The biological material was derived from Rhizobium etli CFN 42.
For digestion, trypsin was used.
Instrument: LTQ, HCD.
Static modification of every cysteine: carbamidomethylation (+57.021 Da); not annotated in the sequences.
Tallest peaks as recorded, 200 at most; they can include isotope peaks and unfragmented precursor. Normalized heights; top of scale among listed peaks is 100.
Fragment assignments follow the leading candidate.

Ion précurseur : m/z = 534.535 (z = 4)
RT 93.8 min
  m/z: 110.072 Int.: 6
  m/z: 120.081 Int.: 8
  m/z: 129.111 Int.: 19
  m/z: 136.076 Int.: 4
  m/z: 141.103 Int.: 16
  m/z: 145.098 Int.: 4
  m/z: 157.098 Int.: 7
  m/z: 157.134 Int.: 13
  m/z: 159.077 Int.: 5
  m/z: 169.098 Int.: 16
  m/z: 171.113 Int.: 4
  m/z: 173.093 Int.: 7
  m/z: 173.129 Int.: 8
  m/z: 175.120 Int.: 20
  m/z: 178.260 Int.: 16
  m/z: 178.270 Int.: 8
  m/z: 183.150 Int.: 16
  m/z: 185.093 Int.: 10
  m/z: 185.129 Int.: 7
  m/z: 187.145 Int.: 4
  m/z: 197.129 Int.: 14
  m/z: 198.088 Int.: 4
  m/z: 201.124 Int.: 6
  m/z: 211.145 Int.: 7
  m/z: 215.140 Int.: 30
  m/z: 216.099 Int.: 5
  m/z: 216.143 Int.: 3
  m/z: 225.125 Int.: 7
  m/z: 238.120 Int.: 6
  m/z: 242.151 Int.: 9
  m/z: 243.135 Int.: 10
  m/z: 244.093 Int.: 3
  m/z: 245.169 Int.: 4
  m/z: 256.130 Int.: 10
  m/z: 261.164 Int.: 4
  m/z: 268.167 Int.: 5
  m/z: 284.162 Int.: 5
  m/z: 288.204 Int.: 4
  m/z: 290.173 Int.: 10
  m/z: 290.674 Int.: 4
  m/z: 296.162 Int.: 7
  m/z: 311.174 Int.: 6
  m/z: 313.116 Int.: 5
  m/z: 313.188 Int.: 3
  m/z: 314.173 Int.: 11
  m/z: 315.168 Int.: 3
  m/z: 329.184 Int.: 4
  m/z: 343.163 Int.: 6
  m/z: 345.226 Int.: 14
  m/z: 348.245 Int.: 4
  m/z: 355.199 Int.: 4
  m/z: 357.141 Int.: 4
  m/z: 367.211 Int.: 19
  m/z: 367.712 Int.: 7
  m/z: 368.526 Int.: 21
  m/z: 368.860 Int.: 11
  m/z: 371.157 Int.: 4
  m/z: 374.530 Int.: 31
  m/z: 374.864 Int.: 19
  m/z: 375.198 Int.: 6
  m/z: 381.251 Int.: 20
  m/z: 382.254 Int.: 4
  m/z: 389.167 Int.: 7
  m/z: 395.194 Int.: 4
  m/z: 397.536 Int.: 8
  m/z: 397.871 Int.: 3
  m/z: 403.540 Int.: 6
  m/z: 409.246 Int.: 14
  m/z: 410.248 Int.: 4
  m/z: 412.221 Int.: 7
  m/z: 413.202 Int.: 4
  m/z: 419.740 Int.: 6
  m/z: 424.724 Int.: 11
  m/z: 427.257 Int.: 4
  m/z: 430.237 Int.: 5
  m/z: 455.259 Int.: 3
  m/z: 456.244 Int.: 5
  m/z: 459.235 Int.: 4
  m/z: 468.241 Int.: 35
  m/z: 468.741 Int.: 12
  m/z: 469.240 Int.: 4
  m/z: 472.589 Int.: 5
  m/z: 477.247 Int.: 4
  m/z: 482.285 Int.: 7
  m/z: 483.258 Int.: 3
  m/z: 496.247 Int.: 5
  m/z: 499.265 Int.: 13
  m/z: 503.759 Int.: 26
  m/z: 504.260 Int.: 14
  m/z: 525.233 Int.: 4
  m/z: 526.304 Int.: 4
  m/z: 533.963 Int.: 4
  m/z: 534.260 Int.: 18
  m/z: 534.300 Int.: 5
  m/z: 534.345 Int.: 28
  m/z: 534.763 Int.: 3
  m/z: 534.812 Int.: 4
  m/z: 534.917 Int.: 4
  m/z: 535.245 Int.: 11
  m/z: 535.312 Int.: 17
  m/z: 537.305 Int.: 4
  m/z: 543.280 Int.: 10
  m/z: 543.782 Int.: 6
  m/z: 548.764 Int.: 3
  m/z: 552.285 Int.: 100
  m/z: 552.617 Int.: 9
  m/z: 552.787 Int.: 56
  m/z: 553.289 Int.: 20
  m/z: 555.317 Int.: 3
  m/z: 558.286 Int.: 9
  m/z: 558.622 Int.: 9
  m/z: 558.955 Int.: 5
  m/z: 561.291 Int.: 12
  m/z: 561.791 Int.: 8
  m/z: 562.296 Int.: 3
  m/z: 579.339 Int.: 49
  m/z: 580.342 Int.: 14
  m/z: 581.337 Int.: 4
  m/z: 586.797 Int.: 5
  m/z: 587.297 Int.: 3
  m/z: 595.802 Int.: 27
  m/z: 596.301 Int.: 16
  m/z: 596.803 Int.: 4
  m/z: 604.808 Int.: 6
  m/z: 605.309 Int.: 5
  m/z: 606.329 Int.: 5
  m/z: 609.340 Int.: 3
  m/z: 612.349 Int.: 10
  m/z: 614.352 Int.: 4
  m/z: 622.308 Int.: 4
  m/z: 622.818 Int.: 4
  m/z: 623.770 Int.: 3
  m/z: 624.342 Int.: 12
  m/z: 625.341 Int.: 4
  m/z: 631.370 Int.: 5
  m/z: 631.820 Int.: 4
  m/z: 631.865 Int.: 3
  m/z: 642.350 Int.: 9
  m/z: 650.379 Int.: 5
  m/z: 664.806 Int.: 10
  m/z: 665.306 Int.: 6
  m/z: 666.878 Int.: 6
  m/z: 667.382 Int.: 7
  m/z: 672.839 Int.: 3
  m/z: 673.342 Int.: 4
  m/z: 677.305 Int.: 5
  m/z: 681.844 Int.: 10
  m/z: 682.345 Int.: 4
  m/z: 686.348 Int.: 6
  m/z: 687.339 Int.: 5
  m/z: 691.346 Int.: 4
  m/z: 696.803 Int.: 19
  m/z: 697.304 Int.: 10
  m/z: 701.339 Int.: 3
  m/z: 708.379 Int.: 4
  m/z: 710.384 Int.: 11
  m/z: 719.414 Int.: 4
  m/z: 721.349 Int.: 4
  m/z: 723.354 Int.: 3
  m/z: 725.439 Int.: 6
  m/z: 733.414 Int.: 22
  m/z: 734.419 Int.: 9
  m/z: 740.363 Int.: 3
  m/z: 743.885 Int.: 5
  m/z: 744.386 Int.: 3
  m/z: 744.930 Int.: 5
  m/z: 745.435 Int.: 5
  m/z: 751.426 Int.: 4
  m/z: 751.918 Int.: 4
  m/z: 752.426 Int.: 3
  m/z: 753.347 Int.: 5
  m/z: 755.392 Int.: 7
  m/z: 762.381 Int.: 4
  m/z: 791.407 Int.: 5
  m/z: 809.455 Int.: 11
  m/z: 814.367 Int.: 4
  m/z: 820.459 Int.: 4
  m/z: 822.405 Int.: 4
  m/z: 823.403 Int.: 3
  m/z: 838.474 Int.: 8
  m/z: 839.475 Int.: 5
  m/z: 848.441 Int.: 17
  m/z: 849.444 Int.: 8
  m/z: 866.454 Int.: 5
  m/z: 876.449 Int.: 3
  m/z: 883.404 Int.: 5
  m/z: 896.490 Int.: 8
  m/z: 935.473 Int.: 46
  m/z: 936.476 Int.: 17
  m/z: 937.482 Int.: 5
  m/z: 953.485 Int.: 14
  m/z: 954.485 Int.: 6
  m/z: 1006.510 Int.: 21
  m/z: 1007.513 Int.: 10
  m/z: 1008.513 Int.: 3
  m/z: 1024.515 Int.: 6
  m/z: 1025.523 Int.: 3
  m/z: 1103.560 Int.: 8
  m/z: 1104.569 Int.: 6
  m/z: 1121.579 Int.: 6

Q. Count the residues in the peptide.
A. Peptide length = 21 residues.

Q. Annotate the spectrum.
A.
110.07 Imm-H
141.10 int PA-CO
145.10 int TA-CO
157.10 int SP-CO
157.13 int LA-CO
159.08 int AS
169.10 int PA
171.11 int GI
173.09 int TA
173.13 int SL-CO
175.12 y1
185.09 int SP
185.13 int LA
198.09 int QS-H2O
201.12 int SL
215.14 a2
216.10 int QS
216.14 a2 isotope
225.13 b2-H2O
238.12 int ASP-H2O
242.15 int IQ
243.14 b2
256.13 int ASP
288.20 y2
290.17 y5++
290.67 y5++ isotope
296.16 b3-H2O
311.17 int IQS-H2O
313.19 int AIQ
314.17 b3
329.18 int IQS
343.16 int SPAS
345.23 y3
367.21 y7-H2O++
367.71 y7-H2O++ isotope
371.16 int PASD
374.53 y11+++
374.86 y11+++ isotope
375.20 y11+++ 2nd isotope
403.54 y12+++
409.25 b4-H2O
410.25 b4-H2O isotope
424.72 y8-H2O++
427.26 b4
456.24 y18++++
468.24 y9-H2O++
468.74 y9-H2O++ isotope
469.24 y9-H2O++ 2nd isotope
477.25 y9++
482.29 y4
503.76 y10-H2O++
504.26 y10-H2O++ isotope
537.31 b5-H2O
552.29 y11-H2O++
552.79 y11-H2O++ isotope
553.29 y11-H2O++ 2nd isotope
555.32 b5
561.29 y11++
561.79 y11++ isotope
562.30 y11++ 2nd isotope
579.34 y5
580.34 y5 isotope
595.80 y12-H2O++
596.30 y12-H2O++ isotope
596.80 y12-H2O++ 2nd isotope
604.81 y12++
605.31 y12++ isotope
614.35 a6
624.34 b6-H2O
625.34 b6-H2O isotope
642.35 b6
650.38 y6
681.84 y14-H2O++
682.35 y14-H2O++ isotope
733.41 y7-H2O
734.42 y7-H2O isotope
751.43 y7
752.43 y7 isotope
838.47 b8-H2O
839.48 b8-H2O isotope
848.44 y8-H2O
849.44 y8-H2O isotope
866.45 y8
935.47 y9-H2O
936.48 y9-H2O isotope
937.48 y9-H2O 2nd isotope
953.49 y9
954.49 y9 isotope
1006.51 y10-H2O
1007.51 y10-H2O isotope
1008.51 y10-H2O 2nd isotope
1024.52 y10
1025.52 y10 isotope
1103.56 y11-H2O
1104.57 y11-H2O isotope
1121.58 y11

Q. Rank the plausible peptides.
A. ELAIQSLTASPASDTAPHGIR
Match confidence: 99%